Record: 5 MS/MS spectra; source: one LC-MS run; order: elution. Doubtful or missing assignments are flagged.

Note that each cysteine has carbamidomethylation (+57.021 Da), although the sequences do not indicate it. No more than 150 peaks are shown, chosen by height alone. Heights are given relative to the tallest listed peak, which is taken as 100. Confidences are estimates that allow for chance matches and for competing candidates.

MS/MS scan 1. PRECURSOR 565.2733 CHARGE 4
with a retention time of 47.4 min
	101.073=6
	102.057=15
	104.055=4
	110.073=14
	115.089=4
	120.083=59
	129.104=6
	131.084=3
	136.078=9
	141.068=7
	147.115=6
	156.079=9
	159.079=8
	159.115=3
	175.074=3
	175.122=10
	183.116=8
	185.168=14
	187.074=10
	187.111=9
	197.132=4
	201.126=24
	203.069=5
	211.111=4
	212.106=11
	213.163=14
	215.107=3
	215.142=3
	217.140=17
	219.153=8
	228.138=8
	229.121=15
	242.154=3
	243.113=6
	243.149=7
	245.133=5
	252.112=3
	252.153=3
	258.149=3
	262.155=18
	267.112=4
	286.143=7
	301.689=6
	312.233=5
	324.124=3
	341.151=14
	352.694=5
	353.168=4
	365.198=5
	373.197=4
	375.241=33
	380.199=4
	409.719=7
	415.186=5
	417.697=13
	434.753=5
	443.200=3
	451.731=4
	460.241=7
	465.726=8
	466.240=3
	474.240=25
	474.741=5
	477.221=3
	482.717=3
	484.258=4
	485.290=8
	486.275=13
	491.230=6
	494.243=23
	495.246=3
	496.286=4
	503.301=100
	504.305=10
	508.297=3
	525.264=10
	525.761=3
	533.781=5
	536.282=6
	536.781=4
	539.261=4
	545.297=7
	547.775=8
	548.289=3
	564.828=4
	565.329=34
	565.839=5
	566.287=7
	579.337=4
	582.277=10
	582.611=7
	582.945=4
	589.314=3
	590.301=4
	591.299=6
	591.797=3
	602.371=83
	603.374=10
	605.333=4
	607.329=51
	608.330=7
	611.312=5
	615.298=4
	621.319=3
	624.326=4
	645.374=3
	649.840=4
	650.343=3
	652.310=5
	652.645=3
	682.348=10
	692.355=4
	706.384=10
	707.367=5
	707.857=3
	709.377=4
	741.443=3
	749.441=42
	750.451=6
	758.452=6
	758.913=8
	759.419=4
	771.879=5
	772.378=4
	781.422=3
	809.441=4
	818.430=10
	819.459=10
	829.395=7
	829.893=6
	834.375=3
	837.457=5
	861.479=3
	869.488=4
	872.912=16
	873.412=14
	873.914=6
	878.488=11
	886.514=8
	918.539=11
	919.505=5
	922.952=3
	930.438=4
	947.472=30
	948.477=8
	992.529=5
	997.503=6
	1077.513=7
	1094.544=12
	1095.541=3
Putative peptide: ADVEVSDEDVQHELAHLQSH, 90%
Formula: C94H144N28O37 | Protein's organism: Brochothrix thermosphacta | Measured neutral mass: 2257.064 Da | Termini: one end was not made by the enzyme
Peak assignments: imm Q 101.073, imm E 102.057, imm H 110.073, y1 156.079, a2 159.079, b2 187.074, y2 243.113, a3 258.149, b3 286.143, b4 415.186, y4 484.258, y9^2 536.282, y9^2+i 536.781, y15^3 582.277, y15^3+i 582.611, y15^3+2i 582.945, y10-18^2 591.299, y10-18^2+i 591.797, y16^3 615.298, y5 621.319, y11^2 649.840, y11^2+i 650.343, y6 692.355, y13^2 771.879, y13^2+i 772.378, y14^2 829.395, y14^2+i 829.893, y15^2 872.912, y15^2+i 873.412, y15^2+2i 873.914

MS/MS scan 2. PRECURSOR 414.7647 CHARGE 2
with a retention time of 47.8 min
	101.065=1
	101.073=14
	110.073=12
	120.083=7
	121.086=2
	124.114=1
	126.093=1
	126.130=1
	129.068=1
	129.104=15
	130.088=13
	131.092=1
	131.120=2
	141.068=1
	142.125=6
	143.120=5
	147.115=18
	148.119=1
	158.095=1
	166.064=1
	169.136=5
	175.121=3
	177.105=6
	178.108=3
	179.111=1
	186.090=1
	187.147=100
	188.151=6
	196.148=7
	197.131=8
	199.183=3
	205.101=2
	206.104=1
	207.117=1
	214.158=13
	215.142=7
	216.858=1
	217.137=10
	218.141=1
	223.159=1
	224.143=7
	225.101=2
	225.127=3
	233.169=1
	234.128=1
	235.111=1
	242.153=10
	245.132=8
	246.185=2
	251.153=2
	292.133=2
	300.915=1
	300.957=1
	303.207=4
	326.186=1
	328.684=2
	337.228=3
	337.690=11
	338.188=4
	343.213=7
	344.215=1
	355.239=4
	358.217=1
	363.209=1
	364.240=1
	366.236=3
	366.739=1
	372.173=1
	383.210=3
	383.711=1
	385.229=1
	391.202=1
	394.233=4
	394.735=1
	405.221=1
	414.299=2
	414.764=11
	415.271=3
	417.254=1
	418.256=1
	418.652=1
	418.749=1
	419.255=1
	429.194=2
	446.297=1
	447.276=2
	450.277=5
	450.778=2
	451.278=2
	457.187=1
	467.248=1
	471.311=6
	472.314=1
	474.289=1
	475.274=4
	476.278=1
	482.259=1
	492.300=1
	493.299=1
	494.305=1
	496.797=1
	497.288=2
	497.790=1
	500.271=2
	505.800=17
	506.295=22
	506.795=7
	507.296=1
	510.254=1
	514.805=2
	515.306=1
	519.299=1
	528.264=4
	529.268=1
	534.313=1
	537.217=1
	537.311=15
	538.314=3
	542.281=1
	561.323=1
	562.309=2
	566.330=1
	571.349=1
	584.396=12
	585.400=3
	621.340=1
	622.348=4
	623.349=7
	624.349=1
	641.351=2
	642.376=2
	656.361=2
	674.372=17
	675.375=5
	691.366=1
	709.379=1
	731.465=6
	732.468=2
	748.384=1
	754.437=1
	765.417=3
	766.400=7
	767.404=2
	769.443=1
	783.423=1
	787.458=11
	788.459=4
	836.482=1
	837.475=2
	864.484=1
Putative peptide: PFLKPAR, 65%
Measured neutral mass: 827.515 Da
Peak assignments: imm F 120.083, y1-17 158.095, y1 175.121, a2 217.137, a2+i 218.141, b2 245.132, y3-17 326.186, y3 343.213, y3+i 344.215, b3 358.217, y6^2 366.236, y6^2+i 366.739, precursor^2 414.764, y4 471.311, y4+i 472.314, y5 584.396, y5+i 585.400, y6 731.465, y6+i 732.468

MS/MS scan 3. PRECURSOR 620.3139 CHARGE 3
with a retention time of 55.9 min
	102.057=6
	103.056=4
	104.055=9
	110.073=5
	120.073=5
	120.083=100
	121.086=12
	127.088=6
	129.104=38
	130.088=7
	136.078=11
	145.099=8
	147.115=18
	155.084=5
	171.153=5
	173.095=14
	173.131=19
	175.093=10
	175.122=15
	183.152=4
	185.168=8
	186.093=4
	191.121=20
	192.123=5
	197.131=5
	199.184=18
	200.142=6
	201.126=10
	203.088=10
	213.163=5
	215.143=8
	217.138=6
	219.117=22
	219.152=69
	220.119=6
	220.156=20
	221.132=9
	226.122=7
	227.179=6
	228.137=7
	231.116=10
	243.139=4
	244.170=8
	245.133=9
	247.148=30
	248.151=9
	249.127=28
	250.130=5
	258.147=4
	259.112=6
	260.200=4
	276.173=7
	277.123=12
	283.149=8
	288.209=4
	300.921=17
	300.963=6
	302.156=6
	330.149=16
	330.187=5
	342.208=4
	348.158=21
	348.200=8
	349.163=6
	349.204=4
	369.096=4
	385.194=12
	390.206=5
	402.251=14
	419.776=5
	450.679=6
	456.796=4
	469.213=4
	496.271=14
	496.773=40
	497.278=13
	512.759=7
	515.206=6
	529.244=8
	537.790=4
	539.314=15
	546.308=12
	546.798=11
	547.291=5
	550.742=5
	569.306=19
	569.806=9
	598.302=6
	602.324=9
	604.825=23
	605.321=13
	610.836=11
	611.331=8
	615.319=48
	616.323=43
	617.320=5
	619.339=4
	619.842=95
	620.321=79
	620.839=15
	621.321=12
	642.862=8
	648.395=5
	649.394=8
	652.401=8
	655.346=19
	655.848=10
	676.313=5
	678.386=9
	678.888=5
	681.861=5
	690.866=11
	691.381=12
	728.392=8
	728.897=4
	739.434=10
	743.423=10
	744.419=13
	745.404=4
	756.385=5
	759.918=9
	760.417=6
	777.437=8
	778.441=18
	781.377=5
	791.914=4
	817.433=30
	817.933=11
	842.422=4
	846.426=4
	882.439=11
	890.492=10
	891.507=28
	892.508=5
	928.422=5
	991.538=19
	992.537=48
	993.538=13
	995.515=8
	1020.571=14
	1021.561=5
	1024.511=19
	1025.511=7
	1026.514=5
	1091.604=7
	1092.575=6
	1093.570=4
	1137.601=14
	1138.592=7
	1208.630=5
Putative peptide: EFAMATALN(-17.03)GMSLHGGLR, 70%
Measured neutral mass: 1857.920 Da
Peak assignments: a1 102.057, imm M 104.055, imm H 110.073, imm F 120.083, imm F+i 121.086, y1 175.122, internal-GGL 228.137, a2 249.127, a2+i 250.130, b2-18 259.112, b2 277.123, y2 288.209, b3-18 330.149, b3 348.158, b3+i 349.163, y4 402.251, y10^2 512.759, y5 539.314, y11^2 569.306, y11^2+i 569.806, y12^2 604.825, y12^2+i 605.321, y6 652.401, y13^2 655.346, y13^2+i 655.848, y14-18^2 681.861, y14^2 690.866, y7 739.434, y15^2 756.385, y16^2 791.914, y10 1024.511, y10+i 1025.511, y10+2i 1026.514, y11 1137.601, y12 1208.630

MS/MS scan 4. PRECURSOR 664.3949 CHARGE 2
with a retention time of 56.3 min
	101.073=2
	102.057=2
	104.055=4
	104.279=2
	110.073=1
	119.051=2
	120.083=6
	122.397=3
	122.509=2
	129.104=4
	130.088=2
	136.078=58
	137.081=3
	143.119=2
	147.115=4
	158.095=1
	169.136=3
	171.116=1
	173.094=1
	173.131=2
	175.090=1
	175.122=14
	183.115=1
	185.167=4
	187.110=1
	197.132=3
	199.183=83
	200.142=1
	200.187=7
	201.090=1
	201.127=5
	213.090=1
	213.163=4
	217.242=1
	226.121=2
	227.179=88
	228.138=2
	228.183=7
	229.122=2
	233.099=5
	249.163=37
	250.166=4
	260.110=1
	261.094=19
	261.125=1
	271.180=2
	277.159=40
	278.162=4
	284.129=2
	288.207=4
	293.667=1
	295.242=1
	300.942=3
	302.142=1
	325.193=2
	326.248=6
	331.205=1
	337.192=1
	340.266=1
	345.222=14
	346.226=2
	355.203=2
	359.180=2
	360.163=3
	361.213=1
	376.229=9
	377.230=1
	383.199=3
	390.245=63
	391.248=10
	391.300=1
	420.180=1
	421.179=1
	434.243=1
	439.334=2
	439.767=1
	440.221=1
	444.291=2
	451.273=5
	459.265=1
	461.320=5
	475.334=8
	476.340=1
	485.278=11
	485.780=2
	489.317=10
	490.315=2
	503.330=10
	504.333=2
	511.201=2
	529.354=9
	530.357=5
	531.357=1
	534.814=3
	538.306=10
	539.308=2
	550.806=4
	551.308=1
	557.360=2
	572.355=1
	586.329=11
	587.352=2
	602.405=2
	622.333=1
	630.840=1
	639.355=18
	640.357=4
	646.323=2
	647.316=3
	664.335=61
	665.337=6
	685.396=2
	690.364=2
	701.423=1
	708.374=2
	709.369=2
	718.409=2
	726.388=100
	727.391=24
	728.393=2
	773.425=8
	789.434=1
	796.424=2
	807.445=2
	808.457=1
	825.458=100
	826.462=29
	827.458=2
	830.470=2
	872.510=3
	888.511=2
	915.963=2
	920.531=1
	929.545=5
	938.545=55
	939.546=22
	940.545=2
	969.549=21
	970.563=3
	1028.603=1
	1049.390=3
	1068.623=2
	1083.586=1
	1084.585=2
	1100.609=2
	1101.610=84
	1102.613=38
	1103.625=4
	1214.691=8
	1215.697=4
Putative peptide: ILYLVSTSYLR, 99%
Formula: C63H102N14O17 | Protein's organism: Brochothrix thermosphacta | Measured neutral mass: 1326.775 Da | Termini: one end was not made by the enzyme
Peak assignments: imm Y 136.078, imm Y+i 137.081, y1-17 158.095, y1 175.122, internal-LV-28 185.167, internal-VS 187.110, a2 199.183, a2+i 200.187, internal-LV 213.163, b2 227.179, b2+i 228.183, internal-LY-28 249.163, internal-LY-28+i 250.166, y2-17 271.180, internal-LY 277.159, internal-LY+i 278.162, y2 288.207, internal-YLV 376.229, internal-YLV+i 377.230, b3 390.245, b3+i 391.248, y3-17 434.243, y3 451.273, a4 475.334, a4+i 476.340, internal-LYLV 489.317, internal-LYLV+i 490.315, b4 503.330, b4+i 504.333, y4 538.306, y4+i 539.308, b5 602.405, y5-17 622.333, y5 639.355, y5+i 640.357, y6-18 708.374, y6-17 709.369, y6 726.388, y6+i 727.391, y6+2i 728.393, y7-18 807.445, y7 825.458, y7+i 826.462, y7+2i 827.458, y8-18 920.531, y8 938.545, y8+i 939.546, y8+2i 940.545, y9-17 1084.585, y9 1101.610, y9+i 1102.613, y9+2i 1103.625, y10 1214.691, y10+i 1215.697

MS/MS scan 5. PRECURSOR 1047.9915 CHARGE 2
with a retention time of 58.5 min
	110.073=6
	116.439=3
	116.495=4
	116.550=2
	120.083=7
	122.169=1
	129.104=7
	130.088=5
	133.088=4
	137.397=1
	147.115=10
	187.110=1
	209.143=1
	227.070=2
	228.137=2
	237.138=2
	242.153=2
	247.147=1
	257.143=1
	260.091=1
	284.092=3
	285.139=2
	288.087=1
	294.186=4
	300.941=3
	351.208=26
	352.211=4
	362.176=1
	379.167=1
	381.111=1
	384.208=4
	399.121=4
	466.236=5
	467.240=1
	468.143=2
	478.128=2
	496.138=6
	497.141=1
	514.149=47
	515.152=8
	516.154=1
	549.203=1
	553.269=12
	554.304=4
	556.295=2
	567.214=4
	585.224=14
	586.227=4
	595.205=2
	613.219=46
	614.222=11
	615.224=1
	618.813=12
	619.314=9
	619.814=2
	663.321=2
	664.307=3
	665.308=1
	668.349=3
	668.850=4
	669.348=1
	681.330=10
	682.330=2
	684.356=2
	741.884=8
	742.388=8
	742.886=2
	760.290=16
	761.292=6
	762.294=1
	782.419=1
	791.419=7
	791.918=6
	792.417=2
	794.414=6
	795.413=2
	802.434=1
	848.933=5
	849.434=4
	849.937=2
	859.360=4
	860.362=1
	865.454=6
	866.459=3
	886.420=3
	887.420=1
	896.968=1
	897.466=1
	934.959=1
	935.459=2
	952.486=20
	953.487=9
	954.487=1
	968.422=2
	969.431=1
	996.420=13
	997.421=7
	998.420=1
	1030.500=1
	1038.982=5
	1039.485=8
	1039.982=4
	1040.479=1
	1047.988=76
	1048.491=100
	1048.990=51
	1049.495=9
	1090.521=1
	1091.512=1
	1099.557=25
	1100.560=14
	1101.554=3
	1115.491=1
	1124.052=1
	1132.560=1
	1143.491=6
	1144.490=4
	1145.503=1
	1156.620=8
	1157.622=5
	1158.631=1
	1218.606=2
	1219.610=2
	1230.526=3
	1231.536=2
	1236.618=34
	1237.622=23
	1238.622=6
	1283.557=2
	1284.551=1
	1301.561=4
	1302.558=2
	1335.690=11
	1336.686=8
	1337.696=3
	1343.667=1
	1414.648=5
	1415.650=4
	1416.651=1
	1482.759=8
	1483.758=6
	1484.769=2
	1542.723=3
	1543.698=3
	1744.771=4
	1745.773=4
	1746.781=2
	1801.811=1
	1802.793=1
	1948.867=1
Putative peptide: (-18.01)-EDGDDVFVHFSAIQSDGFK, 75%
Measured neutral mass: 2093.968 Da
Peak assignments: imm H 110.073, imm F 120.083, y1-18 129.104, y1-17 130.088, y1 147.115, internal-VH-28 209.143, b2 227.070, internal-VH 237.138, internal-IQ 242.153, internal-VF 247.147, internal-HF-28 257.143, internal-SDG 260.091, b3 284.092, internal-HF 285.139, internal-DGD 288.087, y2 294.186, y3 351.208, y3+i 352.211, internal-DVF 362.176, b4-18 381.111, internal-FVH 384.208, b4 399.121, y4 466.236, y4+i 467.240, b5-18 496.138, b5-18+i 497.141, b5 514.149, b5+i 515.152, b5+2i 516.154, y5 553.269, a6 585.224, a6+i 586.227, b6-18 595.205, b6 613.219, b6+i 614.222, b6+2i 615.224, y11^2 618.813, y11^2+i 619.314, y11^2+2i 619.814, y6-18 663.321, y6-17 664.307, y6-17+i 665.308, y12^2 668.349, y12^2+i 668.850, y12^2+2i 669.348, y6 681.330, y6+i 682.330, y13^2 741.884, y13^2+i 742.388, y13^2+2i 742.886, b7 760.290, b7+i 761.292, b7+2i 762.294, y14-18^2 782.419, y14^2 791.419, y14^2+i 791.918, y14^2+2i 792.417, y7 794.414, y7+i 795.413, y15^2 848.933, y15^2+i 849.434, y15^2+2i 849.937, b8 859.360, b8+i 860.362, y8 865.454, y8+i 866.459, y17^2 934.959, y9-17 935.459, y9 952.486, y9+i 953.487, y9+2i 954.487, a9 968.422, a9+i 969.431, b9 996.420, b9+i 997.421, b9+2i 998.420, precursor-18^2 1038.982, precursor-17^2 1039.485, precursor-17^2+i 1039.982, precursor-17^2+2i 1040.479, precursor^2 1047.988, precursor^2+i 1048.491, precursor^2+2i 1048.990, precursor^2+3i 1049.495, y10 1099.557, y10+i 1100.560, y10+2i 1101.554, a10 1115.491, b10 1143.491, b10+i 1144.490, b10+2i 1145.503, y11-18 1218.606, y11-18+i 1219.610, b11 1230.526, b11+i 1231.536, y11 1236.618, y11+i 1237.622, y11+2i 1238.622, b12-18 1283.557, b12-18+i 1284.551, b12 1301.561, b12+i 1302.558, y12 1335.690, y12+i 1336.686, y12+2i 1337.696, b13 1414.648, b13+i 1415.650, b13+2i 1416.651, y13 1482.759, y13+i 1483.758, y13+2i 1484.769, b16 1744.771, b16+i 1745.773, b16+2i 1746.781, b18 1948.867

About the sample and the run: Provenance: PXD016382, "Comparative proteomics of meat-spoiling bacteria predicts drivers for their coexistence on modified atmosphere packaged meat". Sample conditions: material: bacterial cells; medium: meat simulation medium; time: exponential growth phase. Digestion enzyme: trypsin. Instrument: Q Exactive HF-X (fragmentation by HCD).